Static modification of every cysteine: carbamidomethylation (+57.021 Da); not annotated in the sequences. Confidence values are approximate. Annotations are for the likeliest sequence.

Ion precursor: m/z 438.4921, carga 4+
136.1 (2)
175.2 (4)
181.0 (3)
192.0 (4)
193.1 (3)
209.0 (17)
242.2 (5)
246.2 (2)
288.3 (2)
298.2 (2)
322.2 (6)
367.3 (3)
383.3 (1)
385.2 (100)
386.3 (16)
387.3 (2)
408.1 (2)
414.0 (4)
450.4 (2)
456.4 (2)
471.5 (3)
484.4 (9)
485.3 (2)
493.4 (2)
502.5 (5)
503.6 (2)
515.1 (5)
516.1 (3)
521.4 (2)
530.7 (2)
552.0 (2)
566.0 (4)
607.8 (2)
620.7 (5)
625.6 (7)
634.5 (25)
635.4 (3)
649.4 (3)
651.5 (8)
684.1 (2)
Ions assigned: 175.2 -> y1 | 181.0 -> a2 | 209.0 -> b2 | 288.3 -> y2 | 322.2 -> b3 | 367.3 -> y3-H2O | 385.2 -> y3 | 386.3 -> y3 isotope | 484.4 -> y4 | 485.3 -> y4 isotope | 502.5 -> y9^2+ | 566.0 -> b11^2+ | 634.5 -> b12^2+ | 649.4 -> b6 | 651.5 -> y12^2+ | 684.1 -> b13^2+
Top candidate: AHLQAQVHTGSHVPLR, almost certain, 99%
Modified residues: none
Elemental formula: C76H123N27O21
Theoretical neutral mass: 1749.9387 Da
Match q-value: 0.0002
Order taken from the database: A1-H2, A5-Q6, H8-S11

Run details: Derived from Ovis aries. Granulosa cells lysed in SDS buffer; 50 µg protein run on SDS-PAGE, cut into 4 strips, in-gel reduced, alkylated, trypsin digested, C18 cleaned; nanoLC (C18, 90 min gradient) on LTQ Orbitrap Velos Pro, positive DDA top-20 CID. Sample conditions: strain: Ile-de-France; material: granulosa cells from preovulatory follicles; fraction: gel band 1. The proteins underwent trypsin digestion. The instrument in this experiment was LTQ Orbitrap Velos. Expect fragment mass errors of up to 0.5 m/z.